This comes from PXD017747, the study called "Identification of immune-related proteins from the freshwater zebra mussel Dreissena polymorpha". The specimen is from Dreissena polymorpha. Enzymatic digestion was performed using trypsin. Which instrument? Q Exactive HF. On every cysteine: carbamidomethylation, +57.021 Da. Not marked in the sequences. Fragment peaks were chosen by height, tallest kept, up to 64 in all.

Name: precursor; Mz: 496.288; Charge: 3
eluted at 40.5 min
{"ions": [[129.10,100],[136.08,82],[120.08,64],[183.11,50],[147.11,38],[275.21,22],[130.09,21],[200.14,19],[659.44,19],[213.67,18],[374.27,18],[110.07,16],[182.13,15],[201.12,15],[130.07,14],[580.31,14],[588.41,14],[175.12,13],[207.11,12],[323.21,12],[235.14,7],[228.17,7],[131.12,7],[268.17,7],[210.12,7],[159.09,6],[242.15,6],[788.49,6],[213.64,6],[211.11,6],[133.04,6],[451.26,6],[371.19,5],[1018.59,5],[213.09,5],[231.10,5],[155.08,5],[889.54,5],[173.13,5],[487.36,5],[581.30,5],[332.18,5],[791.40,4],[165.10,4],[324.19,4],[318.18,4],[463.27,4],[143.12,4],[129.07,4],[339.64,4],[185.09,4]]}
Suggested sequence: QVLQETEATIVKK
Reliability: secure, 99%
Could also be: nothing close
Modifications: none | Monoisotopic mass: 1485.8403 Da | Measured neutral mass: 1485.842 Da
What each peak is:
129.10 y1-H2O
130.09 y1-NH3
147.11 y1
200.14 a2
210.12 b2-H2O
211.11 b2-NH3
275.21 y2
323.21 b3-H2O
324.19 b3-NH3
371.19 internal-LQE
374.27 y3
451.26 b4-H2O
487.36 y4
580.31 b5-H2O
581.30 b5-NH3
588.41 y5
659.44 y6
788.49 y7
889.54 y8
1018.59 y9